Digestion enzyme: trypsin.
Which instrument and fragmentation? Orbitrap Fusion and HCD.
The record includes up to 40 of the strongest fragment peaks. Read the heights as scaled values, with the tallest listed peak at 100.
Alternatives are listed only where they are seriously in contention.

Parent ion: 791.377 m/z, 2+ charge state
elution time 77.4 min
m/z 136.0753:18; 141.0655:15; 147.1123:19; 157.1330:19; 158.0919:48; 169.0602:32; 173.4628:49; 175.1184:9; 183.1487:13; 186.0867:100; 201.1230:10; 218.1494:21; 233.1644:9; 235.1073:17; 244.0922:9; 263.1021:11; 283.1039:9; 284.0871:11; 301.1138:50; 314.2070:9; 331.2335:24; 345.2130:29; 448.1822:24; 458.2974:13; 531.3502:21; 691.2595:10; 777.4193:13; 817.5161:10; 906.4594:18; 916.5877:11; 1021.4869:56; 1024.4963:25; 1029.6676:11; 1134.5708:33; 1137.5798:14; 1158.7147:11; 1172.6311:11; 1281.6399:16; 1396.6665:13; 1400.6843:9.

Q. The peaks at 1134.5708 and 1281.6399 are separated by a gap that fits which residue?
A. Peak-to-peak difference 147.0691; matches phenylalanine (F), residue mass 147.0684.

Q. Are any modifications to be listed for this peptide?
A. No reportable modification.

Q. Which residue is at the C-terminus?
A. K, that is, lysine.

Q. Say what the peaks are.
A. 147.1123 y1+ +K, 218.1494 y2+ +A, 331.2335 y3+ +L, 531.3502 y5+ +SL, 777.4193 y7+ +MD, 906.4594 y8+ +E, 1021.4869 y9+ +D, 1134.5708 y10+ +I, 1281.6399 y11+ +F, 1396.6665 y12+ +D, 186.0867 b2+ +NA, 301.1138 b3+ +D, 448.1822 b4+ +F, 201.1230 y2-NH3+, 314.2070 y3-NH3+, 169.0602 b2-NH3+, 283.1039 b3-H2O+, 284.0871 b3-NH3+, 158.0919 a2+, 235.1073 internal-DF-CO, 263.1021 internal-DF

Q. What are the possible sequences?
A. NADFIDEMDSLLAK (prob. 0.99)

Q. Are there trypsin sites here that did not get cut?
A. Zero.

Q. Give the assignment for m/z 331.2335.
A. The identity of the m/z 331.2335 peak is y3+: the last 3 residues (LAK), charge 1+.

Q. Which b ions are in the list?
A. b2, b3 and b4.

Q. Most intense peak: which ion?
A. Peak m/z 186.0867 -> b2+: the first 2 residues (NA), charge 1+.